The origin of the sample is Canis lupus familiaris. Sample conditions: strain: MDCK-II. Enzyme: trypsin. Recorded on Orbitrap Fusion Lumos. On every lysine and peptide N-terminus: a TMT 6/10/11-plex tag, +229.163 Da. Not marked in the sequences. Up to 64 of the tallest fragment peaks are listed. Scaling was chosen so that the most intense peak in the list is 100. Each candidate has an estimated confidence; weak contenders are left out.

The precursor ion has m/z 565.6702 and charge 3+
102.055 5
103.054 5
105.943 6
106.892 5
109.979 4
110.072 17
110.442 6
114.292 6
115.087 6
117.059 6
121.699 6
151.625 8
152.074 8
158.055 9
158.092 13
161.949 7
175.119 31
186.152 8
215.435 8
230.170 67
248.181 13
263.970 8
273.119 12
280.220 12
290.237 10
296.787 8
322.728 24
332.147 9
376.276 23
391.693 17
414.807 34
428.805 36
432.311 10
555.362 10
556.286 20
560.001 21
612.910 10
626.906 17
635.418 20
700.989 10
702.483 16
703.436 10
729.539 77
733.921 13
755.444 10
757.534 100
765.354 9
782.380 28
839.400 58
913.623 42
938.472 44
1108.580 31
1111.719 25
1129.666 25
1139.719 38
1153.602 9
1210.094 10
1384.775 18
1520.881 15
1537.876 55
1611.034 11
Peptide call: KGLVGPELH(+15.99)DR, high, 90%
Molecular formula: C69[13C]8H129N19[15N]2O21; Backbone bonds with an ion: 9 of 10; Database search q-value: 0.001; Precursor neutral mass: 1693.989 Da; Stretches of unproven order: P6-E7
What each peak is:
- 175.119: y1 +R
- 556.286: y4 +LH(+15.99)D
- 782.380: y6 +PE
- 391.693: y6++
- 839.400: y7 +G
- 938.472: y8 +V
- 1108.580: y10 +GL
- 322.728: b2++ +KG
- 757.534: b3 +L
- 428.805: b4++ +V
- 913.623: b5 +G
- 1139.719: b7 +PE
- 626.906: b8++ +L
- 703.436: b9++ +H(+15.99)
- 1520.881: b10 +D
- 158.092: y1-NH3
- 273.119: y2-NH3
- 765.354: y6-NH3
- 729.539: a3
- 1111.719: a7
- 102.055: Imm-E
- 110.072: Imm-H
- 230.170: intact tag